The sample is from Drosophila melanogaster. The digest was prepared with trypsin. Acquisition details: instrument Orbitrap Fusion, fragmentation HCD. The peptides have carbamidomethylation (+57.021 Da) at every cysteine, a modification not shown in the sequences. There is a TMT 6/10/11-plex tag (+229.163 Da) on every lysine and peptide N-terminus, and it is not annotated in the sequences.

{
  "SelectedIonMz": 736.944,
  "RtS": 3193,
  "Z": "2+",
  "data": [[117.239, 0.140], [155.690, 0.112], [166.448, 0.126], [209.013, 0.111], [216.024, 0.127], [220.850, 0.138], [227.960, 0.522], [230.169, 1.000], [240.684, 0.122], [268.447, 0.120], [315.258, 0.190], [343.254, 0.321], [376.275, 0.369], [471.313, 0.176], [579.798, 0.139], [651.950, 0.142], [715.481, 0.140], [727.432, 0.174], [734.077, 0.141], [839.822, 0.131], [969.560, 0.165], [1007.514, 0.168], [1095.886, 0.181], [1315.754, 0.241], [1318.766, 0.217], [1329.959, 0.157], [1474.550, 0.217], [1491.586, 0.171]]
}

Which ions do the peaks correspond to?
230.169 is whole tag, 376.275 is y1, 343.254 is b1, 315.258 is a1, 471.313 is b2, 727.432 is b4, 969.560 is b6

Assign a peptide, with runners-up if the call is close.
LQQQLEQK
Certainty: secure, 98%